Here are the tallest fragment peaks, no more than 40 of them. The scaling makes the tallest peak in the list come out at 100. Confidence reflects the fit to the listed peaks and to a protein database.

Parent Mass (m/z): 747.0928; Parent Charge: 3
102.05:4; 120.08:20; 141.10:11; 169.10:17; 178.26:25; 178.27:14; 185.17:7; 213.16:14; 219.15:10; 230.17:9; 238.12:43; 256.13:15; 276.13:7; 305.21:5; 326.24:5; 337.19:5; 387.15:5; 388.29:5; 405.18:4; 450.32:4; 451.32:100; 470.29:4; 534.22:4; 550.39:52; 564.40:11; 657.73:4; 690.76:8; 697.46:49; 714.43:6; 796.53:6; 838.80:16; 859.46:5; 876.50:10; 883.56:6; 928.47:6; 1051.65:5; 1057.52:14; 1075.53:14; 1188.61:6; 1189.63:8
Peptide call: VLIFQEESEIPASVFVK[+304.2071] [near certain, 99%]
Mods: a TMTpro tag on K17
Error: +4.2 ppm
Bond coverage: 10 of 16
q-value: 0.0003
Fragment matches: 451.32 -> y1; 550.39 -> y2; 697.46 -> y3; 238.12 -> internal PAS-H2O; 120.08 -> Imm-F; 169.10 -> internal PA; 256.13 -> internal PAS; 213.16 -> b2; 1075.53 -> b9; 1057.52 -> b9-H2O; 141.10 -> internal PA-CO; 185.17 -> a2; 276.13 -> internal FQ; 1188.61 -> b10; 796.53 -> y4; 928.47 -> b8-H2O; 883.56 -> y5; 1051.65 -> y7; 305.21 -> tag ion; 326.24 -> b3; 859.46 -> b7; 387.15 -> internal QEE; 405.18 -> internal FQE; 534.22 -> internal FQEE; 102.05 -> Imm-E

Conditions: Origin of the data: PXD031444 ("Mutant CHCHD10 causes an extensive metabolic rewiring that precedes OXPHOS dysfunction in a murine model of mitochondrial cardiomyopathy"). Sample species: Mus musculus. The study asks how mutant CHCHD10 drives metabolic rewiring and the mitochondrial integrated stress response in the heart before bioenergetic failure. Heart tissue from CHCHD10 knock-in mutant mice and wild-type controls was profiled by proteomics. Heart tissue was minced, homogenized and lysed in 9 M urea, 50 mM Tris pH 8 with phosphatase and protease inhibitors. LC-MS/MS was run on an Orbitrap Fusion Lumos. Recorded for this sample: material: heart. Peptides were produced with trypsin as the protease. Instrument: Orbitrap Fusion Lumos; fragmentation: HCD.